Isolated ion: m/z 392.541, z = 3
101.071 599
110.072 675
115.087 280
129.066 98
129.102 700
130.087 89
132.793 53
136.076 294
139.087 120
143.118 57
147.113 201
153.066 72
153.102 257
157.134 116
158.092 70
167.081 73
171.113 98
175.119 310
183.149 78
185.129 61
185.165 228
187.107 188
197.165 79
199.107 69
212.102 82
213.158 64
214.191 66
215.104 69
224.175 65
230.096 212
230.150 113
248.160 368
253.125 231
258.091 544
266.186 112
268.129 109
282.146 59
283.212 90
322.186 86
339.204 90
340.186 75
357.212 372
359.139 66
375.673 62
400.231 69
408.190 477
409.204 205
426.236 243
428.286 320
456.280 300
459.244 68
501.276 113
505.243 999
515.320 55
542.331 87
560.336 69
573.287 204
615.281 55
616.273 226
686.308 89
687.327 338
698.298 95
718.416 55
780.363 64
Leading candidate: KIDVSQPC[Carbamidomethyl]TK, 0.99
PTMs: carbamidomethylation on C8 | Theoretical neutral mass: 1174.6016 Da | Backbone bonds with an ion: 6 of 9 | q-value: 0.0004 | Precursor neutral mass: 1174.601 Da | Residues whose order the peaks leave open: K1-D3, S5-Q6
Fragment assignments: {"505.24": "y4+", "129.10": "y1-H2O+", "101.07": "immonium Q", "408.19": "y3+", "357.21": "b3+", "248.16": "y2+", "428.29": "a4+", "456.28": "b4+", "253.13": "y4++", "616.27": "y5-NH3+", "147.11": "y1+", "230.15": "y2-H2O+", "339.20": "b3-H2O+", "130.09": "y1-NH3+", "340.19": "b3-NH3+", "214.19": "a2+", "359.14": "internal-PC[Carbamidomethyl]T", "224.18": "b2-H2O+"}

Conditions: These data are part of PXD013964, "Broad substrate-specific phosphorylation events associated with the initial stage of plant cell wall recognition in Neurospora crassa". This one is from Neurospora crassa. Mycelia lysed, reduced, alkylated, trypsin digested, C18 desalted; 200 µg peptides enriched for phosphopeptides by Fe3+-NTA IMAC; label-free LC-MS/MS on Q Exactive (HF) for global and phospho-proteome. Sample details: strain: FGSC 2489; genotype: wild type; medium: Vogel's salts, pre-grown on 2% sucrose; treatment: glucomannodextrins; dose: 2 mM; time: 2 minute. The peptides result from digestion with trypsin.